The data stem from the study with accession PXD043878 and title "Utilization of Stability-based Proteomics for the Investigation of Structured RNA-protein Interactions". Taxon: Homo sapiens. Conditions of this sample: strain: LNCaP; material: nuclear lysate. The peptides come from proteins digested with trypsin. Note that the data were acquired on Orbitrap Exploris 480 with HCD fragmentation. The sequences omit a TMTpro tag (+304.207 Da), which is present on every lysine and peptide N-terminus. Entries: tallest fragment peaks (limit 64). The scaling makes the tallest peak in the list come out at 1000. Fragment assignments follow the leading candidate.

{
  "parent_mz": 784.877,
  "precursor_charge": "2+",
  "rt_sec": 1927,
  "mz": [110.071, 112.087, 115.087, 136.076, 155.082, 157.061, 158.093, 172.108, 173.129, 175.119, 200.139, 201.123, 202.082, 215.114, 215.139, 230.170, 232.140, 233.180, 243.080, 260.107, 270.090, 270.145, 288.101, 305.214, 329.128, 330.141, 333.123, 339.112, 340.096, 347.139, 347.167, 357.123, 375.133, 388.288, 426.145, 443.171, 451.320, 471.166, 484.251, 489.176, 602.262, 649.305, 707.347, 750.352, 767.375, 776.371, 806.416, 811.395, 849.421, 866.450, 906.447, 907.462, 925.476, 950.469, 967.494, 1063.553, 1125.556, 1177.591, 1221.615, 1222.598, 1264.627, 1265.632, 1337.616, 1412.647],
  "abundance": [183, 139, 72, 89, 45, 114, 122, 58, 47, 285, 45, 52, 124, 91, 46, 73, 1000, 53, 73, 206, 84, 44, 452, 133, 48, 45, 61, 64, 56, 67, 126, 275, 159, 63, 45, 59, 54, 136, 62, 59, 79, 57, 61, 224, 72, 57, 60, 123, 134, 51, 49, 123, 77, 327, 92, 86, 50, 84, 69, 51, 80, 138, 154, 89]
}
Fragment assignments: y2 = 232.140 | y1 = 175.119 | imm(H) = 110.071 | b9 = 1337.616 | imm(R-NH3) = 112.087 | intact tag = 305.214 | y3 = 347.167 | y1-NH3 = 158.093 | y2-NH3 = 215.114 | precursor-NH3++ = 776.371 | y3-NH3 = 330.141
Likeliest peptide: VHSVAWSC[Trioxidation]DGR 35%